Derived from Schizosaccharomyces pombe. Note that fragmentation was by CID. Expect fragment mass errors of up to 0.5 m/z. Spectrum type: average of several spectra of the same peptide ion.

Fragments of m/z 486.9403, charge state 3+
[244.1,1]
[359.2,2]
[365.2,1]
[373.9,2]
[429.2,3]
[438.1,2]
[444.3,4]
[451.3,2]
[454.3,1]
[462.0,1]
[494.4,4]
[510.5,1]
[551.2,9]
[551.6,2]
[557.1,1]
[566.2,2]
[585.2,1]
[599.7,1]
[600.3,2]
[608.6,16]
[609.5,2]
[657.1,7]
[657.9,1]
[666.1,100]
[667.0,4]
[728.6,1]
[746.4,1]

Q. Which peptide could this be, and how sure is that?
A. GADDILQHVLHLK (99%)

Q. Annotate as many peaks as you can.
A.
ion	m/z
y(7)++	438.1
y(8)++	494.4
y(9)++	551.2
y(10)++	608.6
y(11)++	666.1